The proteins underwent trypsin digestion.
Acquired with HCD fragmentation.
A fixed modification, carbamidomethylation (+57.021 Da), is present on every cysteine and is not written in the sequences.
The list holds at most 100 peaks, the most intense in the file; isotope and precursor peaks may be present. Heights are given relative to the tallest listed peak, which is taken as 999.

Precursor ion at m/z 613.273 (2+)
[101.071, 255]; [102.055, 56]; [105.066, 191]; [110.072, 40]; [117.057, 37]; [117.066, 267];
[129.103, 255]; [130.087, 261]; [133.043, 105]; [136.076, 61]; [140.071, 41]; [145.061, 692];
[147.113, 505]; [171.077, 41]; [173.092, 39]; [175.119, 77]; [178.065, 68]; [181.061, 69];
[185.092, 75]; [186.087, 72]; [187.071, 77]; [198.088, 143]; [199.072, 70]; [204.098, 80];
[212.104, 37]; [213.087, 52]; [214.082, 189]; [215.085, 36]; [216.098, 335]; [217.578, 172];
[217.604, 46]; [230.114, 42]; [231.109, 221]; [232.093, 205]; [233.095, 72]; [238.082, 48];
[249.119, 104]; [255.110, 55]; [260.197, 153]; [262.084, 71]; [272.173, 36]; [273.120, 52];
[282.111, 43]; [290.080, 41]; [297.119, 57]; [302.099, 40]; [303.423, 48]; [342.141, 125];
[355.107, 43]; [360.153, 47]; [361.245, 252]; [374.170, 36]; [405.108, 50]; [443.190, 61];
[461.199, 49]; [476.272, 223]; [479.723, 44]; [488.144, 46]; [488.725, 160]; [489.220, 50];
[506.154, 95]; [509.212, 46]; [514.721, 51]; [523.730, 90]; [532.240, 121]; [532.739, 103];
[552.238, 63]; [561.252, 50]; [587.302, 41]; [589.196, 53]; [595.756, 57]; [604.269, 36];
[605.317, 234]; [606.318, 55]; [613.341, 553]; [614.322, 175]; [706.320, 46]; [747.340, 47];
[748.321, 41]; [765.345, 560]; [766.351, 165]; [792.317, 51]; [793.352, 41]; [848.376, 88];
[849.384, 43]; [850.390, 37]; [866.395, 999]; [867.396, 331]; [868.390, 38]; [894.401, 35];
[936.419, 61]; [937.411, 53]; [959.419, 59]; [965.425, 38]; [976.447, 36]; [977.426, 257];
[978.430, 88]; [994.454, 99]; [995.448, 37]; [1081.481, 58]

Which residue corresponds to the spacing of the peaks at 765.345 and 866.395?
Gap 101.050: threonine (T), residue mass 101.048.

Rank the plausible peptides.
SGSQTCEDTLK
ID confidence: near certain

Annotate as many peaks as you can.
y1 at 147.11; y2 at 260.20; y3 at 361.25; y4 at 476.27; y5 at 605.32; y6 at 765.35; y7 at 866.40; y8 at 994.45; y9 at 1081.48; b2 at 145.06; b3 at 232.09; b4 at 360.15; b5 at 461.20; y1-18 at 129.10; y1-17 at 130.09; y5-18 at 587.30; y6-18 at 747.34; y6-17 at 748.32; y6-18^2 at 374.17; y7-18 at 848.38; y8-18 at 976.45; y8-17 at 977.43; y8-18^2 at 488.73; y8-17^2 at 489.22; y9-18^2 at 532.24; b3-18 at 214.08; b4-18 at 342.14; b5-18 at 443.19; a2 at 117.07; a3 at 204.10; p-18^2 at 604.27; internal SQ-18 at 198.09; internal QT-18 at 212.10; internal SQ at 216.10; internal QT at 230.11; internal GSQ-18 at 255.11; internal TC at 262.08; internal GSQ at 273.12; internal CE at 290.08; internal CED at 405.11; internal TCED at 506.15; Q immonium at 101.07; E immonium at 102.06; C(cam) immonium at 133.04; b3-18 13C at 215.09; b3 13C at 233.10; y9-18^2 13C at 532.74; y5 13C at 606.32; y6 13C at 766.35; y7-18 13C at 849.38; y7-18 13C2 at 850.39; y7 13C at 867.40; y8-17 13C at 978.43